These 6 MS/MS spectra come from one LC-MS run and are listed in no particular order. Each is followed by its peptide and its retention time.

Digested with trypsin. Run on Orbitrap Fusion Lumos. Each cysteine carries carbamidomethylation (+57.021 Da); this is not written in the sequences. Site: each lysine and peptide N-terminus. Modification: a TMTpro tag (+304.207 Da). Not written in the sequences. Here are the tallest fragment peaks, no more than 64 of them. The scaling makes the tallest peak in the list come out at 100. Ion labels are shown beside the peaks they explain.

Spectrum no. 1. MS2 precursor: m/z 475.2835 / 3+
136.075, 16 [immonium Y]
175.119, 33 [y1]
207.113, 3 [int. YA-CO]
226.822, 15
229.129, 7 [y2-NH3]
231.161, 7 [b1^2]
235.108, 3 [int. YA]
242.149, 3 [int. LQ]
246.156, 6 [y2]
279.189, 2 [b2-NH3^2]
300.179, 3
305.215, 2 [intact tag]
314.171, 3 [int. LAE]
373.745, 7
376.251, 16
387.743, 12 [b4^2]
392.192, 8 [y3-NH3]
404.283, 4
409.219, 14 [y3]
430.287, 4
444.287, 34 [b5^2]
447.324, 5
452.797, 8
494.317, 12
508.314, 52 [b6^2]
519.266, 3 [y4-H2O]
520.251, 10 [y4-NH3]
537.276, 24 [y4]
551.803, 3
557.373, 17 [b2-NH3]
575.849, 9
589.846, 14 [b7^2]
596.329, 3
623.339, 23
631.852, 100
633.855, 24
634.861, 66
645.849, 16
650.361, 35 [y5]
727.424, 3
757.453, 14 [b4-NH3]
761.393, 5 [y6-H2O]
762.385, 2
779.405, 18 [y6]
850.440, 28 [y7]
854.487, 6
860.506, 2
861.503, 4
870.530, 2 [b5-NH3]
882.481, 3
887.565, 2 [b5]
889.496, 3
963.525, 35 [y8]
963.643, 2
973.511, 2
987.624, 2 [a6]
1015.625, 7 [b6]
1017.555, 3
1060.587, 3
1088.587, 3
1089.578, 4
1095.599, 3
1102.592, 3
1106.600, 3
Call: RLAELQYAR
Confidence: 99%
Recorded at 49.2 min

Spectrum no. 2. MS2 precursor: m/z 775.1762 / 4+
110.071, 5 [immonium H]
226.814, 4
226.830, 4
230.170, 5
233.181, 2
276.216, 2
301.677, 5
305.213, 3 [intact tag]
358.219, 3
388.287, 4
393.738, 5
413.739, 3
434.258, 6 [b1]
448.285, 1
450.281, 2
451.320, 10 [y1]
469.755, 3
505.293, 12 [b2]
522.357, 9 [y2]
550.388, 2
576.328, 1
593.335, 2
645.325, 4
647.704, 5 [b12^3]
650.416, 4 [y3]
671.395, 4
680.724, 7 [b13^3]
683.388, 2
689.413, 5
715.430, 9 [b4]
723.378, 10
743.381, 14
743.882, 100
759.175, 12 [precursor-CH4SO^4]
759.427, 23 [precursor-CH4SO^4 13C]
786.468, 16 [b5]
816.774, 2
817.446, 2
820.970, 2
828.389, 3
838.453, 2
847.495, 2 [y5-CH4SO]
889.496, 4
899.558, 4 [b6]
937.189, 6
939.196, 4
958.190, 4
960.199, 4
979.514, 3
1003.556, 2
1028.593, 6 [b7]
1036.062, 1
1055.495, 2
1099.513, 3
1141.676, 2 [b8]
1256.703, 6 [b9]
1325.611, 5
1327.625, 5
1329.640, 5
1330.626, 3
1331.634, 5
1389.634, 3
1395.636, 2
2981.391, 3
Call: EAPLAIELDHDKVM(ox)NM(ox)QAK
Confidence: 99%
Recorded at 64.0 min

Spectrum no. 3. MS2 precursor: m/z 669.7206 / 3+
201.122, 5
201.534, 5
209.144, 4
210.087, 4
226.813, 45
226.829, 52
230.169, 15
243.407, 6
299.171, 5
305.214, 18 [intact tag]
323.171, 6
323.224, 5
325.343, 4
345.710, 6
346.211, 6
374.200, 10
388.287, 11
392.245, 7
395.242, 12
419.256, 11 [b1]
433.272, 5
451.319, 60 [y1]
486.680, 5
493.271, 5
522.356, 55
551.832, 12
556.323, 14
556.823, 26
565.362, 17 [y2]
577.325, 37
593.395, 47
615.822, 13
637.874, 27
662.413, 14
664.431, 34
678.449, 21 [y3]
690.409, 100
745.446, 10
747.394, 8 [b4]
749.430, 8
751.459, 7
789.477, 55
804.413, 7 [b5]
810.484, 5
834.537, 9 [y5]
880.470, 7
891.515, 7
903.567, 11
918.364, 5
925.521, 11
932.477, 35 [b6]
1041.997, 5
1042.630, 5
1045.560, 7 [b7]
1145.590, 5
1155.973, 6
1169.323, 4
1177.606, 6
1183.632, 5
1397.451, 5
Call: NVNDGQIQGVINK
Confidence: 99%
Recorded at 59.1 min

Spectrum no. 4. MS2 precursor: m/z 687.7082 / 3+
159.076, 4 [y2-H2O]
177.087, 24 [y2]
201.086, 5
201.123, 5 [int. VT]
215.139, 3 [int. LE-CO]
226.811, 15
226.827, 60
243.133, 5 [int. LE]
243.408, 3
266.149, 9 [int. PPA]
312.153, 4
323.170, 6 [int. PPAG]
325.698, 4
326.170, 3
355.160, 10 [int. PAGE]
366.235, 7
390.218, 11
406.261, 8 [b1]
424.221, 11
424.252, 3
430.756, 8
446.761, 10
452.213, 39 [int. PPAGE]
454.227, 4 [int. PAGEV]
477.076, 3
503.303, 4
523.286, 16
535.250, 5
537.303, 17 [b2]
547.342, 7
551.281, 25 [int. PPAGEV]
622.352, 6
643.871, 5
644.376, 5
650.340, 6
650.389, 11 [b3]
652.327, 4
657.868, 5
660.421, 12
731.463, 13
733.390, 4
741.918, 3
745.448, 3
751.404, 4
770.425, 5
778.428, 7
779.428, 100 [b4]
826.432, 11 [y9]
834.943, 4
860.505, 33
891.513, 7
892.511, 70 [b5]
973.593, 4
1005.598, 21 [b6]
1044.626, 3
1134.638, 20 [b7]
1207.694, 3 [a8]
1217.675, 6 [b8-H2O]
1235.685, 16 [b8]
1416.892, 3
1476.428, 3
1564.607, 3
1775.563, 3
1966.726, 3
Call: TMLELLETPPAGEVVTG
Confidence: 99%
Recorded at 90.8 min

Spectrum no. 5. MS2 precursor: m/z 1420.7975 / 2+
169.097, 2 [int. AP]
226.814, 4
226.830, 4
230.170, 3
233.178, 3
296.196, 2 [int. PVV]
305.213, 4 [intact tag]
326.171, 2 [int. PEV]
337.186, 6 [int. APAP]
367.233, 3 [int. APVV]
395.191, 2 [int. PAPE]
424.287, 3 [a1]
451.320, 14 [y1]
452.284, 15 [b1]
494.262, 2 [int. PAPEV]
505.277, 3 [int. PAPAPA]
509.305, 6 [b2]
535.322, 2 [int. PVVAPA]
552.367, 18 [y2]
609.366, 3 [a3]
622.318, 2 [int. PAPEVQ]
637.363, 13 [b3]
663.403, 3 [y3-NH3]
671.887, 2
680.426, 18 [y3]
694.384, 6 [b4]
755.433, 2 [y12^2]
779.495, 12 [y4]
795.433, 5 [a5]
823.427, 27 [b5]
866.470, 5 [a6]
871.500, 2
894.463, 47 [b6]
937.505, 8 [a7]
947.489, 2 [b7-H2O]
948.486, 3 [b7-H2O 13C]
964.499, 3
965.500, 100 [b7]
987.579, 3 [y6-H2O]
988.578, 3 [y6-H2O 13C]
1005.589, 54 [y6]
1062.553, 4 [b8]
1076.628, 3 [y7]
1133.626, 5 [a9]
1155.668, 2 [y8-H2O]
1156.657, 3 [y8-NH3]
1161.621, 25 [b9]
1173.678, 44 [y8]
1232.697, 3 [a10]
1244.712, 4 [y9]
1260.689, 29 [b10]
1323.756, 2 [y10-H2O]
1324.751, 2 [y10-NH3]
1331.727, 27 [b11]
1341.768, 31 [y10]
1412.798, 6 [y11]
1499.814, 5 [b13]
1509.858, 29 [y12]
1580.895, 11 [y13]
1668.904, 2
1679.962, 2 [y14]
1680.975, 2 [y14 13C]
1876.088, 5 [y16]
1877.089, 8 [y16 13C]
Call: FGQGEAAPVVAPAPAPAPEVQTK
Confidence: 99%
Recorded at 68.1 min

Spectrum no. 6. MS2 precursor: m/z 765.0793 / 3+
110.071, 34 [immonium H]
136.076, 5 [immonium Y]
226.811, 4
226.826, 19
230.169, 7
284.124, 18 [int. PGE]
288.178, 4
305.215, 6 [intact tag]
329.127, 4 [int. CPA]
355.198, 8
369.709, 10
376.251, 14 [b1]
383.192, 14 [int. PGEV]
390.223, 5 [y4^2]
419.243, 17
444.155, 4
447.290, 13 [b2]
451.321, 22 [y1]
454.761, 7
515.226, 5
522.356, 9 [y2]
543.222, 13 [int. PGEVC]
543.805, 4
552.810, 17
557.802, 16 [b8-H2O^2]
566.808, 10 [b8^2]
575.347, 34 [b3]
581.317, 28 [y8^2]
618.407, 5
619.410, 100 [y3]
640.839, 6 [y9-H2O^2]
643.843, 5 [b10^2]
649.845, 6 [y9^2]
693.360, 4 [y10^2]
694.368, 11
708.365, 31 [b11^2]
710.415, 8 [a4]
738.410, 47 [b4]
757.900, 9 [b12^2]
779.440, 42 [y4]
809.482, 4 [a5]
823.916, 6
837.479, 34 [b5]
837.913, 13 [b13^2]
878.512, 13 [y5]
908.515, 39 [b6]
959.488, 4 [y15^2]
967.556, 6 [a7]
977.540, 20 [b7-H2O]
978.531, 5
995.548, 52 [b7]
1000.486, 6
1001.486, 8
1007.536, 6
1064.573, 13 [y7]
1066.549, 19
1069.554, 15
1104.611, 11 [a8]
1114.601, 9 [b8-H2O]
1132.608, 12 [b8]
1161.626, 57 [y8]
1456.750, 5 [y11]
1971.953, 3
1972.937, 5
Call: AAQYVASHPGEVCPAK
Confidence: 99%
Recorded at 50.2 min